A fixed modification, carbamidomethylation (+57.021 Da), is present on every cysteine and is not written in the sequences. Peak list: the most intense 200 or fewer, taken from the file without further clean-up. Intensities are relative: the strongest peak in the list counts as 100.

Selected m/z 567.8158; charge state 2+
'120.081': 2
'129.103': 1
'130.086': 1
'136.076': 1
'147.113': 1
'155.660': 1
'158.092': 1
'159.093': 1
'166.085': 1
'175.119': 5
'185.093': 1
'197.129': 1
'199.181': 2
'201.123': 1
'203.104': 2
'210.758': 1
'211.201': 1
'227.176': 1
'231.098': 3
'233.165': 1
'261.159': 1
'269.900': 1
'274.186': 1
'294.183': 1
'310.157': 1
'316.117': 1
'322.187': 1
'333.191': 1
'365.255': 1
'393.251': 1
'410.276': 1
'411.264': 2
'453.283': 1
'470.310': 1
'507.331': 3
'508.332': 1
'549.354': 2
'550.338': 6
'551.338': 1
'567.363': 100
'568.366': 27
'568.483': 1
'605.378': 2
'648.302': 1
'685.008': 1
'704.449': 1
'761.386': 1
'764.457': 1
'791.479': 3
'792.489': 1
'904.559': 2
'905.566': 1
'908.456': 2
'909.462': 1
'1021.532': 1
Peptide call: ILFIDAEWK, probability 99%
Mods: none
Calculated monoisotopic mass: 1133.6121 Da
Matched intensity: 8%
Neutral mass: 1133.617 Da
Order taken from the database: D5-E7
Peak identities:
  147.113 y1
  333.191 y2
  648.302 y5
  761.386 y6
  908.456 y7
  1021.532 y8
  227.176 b2
  129.103 y1-H2O
  130.086 y1-NH3
  199.181 a2
  316.117 int(DAE)
  120.081 immonium F
  159.093 immonium W
  909.462 y7 13C

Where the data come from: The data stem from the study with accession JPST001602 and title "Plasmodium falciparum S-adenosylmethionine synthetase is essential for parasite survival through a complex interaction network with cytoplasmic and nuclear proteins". Sample conditions: organism: Plasmodium falciparum; strain: NF54; extract: streptavidin pull-down of biotinylated proteins; method: nanoLC-MS/MS Orbitrap Exploris 480 DDA positive mode. Proteins were digested with trypsin. Fragmentation used: HCD.